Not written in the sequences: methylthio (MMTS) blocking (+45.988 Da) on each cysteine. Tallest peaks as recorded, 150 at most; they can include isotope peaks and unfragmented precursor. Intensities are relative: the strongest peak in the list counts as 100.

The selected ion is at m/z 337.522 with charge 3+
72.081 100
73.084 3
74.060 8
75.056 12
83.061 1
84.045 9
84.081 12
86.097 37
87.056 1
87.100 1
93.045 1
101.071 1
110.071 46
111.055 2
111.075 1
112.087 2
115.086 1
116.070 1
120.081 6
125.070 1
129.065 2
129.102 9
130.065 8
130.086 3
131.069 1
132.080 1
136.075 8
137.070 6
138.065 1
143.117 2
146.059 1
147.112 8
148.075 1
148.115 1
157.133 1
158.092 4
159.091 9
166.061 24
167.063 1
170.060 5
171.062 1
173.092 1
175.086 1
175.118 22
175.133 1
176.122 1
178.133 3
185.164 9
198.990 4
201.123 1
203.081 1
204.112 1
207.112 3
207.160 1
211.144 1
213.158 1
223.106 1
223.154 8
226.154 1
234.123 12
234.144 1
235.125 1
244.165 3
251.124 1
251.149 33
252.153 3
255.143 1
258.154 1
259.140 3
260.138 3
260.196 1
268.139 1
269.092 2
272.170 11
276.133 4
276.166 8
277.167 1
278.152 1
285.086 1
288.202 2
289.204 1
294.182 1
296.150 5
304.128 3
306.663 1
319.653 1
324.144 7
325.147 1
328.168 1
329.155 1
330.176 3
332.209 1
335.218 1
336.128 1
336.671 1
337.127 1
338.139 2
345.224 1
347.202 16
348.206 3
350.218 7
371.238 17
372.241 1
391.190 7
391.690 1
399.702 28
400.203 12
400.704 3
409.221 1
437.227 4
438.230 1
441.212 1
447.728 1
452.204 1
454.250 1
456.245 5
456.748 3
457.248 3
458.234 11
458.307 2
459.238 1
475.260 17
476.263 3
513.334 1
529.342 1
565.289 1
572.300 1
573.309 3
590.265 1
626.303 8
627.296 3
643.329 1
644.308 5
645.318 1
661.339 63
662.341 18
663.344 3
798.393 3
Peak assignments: y1+ +R 175.118, y2+ +T 276.166, y3+ +A 347.202, y4+ +Q 475.260, y5+ +W 661.339, y6+ +H 798.393, y6++ 399.702, y7++ +I 456.245, b2+ +VI 213.158, b3+ +H 350.218, y1-NH3+ 158.092, y2-H2O+ 258.154, y2-NH3+ 259.140, y3-NH3+ 330.176, y4-H2O+ 457.248, y4-NH3+ 458.234, y5-H2O+ 643.329, y5-NH3+ 644.308, y6-NH3++ 391.190, y7-NH3++ 447.728, b3-H2O+ 332.209, a2+ 185.164, int AT 173.092, int IH-CO 223.154, int IH 251.149, int HW-CO 296.150, int HW 324.144, int IHW 437.227, int HWQ 452.204, int IHWQ 565.289, immonium V 72.081, immonium T 74.060, immonium Q-NH3 84.045, immonium L/I 86.097, immonium Q 101.071, immonium H 110.071, immonium R-NH3 112.087, immonium W 159.091, immonium V isotope 73.084, immonium L/I isotope 87.100, immonium H isotope 111.075, y1+ isotope 176.122, int IH isotope 252.153, y2+ isotope 277.167, int HW isotope 325.147, y3+ isotope 348.206, y6-NH3++ isotope 391.690, y6++ isotope 400.203, y6++ 2nd isotope 400.704, int IHW isotope 438.230, y7++ isotope 456.748, y4-NH3+ isotope 459.238, y4+ isotope 476.263, y5+ isotope 662.341, y5+ 2nd isotope 663.344
Peptide matches: {"VIHWQATR": "secure"}
Calculated mass: 1009.5457 Da
Organism: Saccharomyces cerevisiae
Observed mass: 1009.544 Da
Order taken from the database: none

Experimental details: Source organism: Saccharomyces cerevisiae. Yeast grown in YPD to mid-log phase and lysed by cryogrinding with NEM. Lysate was native or urea-denatured, then pulled down with OtUBD or control resin and eluted with glycine pH 2.5. Proteins were MMTS-alkylated, trypsin-digested and analysed by LC-MS/MS on a Q Exactive. Recorded for this sample: material: whole cell lysate, affinity pulldown eluate; medium: YPD; time: mid-exponential phase. Digestion of the proteins employed trypsin. The mass spectrometer was Q Exactive.